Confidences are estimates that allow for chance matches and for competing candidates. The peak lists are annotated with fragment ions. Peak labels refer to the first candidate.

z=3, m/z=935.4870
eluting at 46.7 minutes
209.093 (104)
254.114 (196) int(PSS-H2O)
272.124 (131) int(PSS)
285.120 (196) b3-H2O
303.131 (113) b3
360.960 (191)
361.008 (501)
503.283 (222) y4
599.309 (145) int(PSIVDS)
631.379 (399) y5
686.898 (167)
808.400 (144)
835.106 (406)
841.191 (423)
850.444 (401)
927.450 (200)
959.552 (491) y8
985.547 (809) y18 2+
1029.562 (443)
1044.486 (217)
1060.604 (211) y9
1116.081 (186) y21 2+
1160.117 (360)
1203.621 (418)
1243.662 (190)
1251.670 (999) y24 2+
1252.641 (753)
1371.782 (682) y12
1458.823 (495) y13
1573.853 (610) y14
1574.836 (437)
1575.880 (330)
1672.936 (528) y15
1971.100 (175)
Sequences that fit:
- SSQPSSSSSPSIVDSPTLTSQIKDQIK (probable, 90%)
Molecular formula: C117H198N32O47
Theoretical neutral mass: 2803.4087 Da
Mass error: +10.9 ppm
Share of listed intensity explained: 52%
Cleavages seen: 11 of 26
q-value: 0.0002
Protein: Pyruvate dehydrogenase complex subunit homolog DDB_G0271564, mitochondrial (pdhX, Q86AD5)
Location: 87-113
Protein's organism: Dictyostelium discoideum
Observed mass: 2803.439 Da

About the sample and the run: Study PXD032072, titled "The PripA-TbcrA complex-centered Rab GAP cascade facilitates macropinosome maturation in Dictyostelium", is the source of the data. The origin of the sample is Dictyostelium discoideum. For digestion, trypsin was used. Run on Q Exactive, fragmented with HCD.